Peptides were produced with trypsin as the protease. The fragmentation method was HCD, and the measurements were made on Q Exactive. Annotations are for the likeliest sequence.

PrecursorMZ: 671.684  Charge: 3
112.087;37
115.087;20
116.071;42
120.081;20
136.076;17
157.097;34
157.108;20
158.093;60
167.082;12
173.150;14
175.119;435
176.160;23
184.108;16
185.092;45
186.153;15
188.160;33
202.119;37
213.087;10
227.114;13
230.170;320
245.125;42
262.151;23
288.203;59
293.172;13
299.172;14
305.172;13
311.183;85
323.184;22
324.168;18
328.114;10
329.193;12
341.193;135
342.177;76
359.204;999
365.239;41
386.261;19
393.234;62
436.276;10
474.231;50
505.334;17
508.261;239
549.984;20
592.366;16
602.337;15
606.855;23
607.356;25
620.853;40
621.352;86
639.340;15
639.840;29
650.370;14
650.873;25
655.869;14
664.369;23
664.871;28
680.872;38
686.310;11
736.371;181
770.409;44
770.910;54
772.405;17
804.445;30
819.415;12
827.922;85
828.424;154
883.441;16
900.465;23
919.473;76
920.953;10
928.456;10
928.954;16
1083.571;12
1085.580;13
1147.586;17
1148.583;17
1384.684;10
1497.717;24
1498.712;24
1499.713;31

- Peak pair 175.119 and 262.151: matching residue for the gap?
  The separation is 87.032, consistent with serine (S) at residue mass 87.032.

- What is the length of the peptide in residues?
  13 residues long.

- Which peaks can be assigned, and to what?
  112.087  immonium R-NH3
120.081  immonium F
136.076  immonium Y
157.097  int(SP-CO)
157.108  y1-H2O
158.093  y1-NH3
167.082  int(SP-H2O)
175.119  y1
185.092  int(SP)
213.087  int(PD)
230.170  cleaved tag
245.125  y2-NH3
262.151  y2
328.114  int(PDD)
341.193  y3-H2O
342.177  y3-NH3
359.204  y3
365.239  a1
393.234  b1
474.231  y4
505.334  int(FK[TMT6plex])
508.261  b2
592.366  int(FK[TMT6plex]S)
620.853  b6 2+
639.340  y9 2+
664.369  b7 2+
664.871  b7 2+ iso1
686.310  y6
736.371  b4
770.409  b9 2+
770.910  b9 2+ iso1
819.415  b10-NH3 2+
827.922  b10 2+
828.424  b10 2+ iso1
883.441  b5

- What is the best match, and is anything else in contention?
  [TMT6plex]-YDLDFK[TMT6plex]SPDDPSR
How sure: 99%

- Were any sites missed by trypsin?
  1; cleavage was missed after K6.

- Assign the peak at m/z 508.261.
  That peak, m/z 508.261, is b2: the first 2 residues (YD), charge 1+.

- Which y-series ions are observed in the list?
  y1, y2, y3, y4, y6 and y9.

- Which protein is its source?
  Alpha-enolase (Eno1, P17182), residues 257 to 269.